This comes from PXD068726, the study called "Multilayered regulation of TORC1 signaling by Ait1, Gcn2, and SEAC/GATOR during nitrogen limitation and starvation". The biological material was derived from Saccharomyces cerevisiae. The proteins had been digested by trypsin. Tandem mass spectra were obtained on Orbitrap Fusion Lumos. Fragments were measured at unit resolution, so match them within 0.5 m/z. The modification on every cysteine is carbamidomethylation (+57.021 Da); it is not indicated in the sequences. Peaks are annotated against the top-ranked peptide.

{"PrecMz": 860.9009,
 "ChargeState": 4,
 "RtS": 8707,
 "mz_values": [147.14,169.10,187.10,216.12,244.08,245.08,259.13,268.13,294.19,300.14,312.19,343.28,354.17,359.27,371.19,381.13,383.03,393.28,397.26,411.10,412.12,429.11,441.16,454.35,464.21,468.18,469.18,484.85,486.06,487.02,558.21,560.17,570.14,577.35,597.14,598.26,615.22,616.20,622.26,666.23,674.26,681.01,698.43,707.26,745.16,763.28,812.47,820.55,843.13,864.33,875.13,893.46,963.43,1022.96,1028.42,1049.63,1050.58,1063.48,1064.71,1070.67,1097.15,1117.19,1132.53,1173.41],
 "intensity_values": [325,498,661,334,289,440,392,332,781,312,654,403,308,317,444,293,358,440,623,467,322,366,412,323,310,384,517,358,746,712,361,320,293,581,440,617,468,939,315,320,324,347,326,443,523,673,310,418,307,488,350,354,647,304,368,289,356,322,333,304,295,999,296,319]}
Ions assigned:
- y2, 294.19
- y9-98, 963.43
- y3, 393.28
- b7, 820.55
- y10-98 or b20-18^2+, 1050.58
- y1, 147.14
- b10, 1063.48
- y6, 666.23
- y4, 464.21
- b11-18, 1132.53
- y20^2+, 1097.15
- b4, 381.13
Leading candidate: IPAVEYFGGESPVDVQSQVDSSSVS[Phospho]EDSAVFK selected as M+1
Conf.: 55%
Other contenders: IPAVEYFGGESPVDVQSQVDSSSVSEDS[Phospho]AVFK selected as M+1 (prob. 30%)
Localization is not certain.
Species: Saccharomyces cerevisiae | Measured neutral mass: 3439.574 Da (M+1 peak)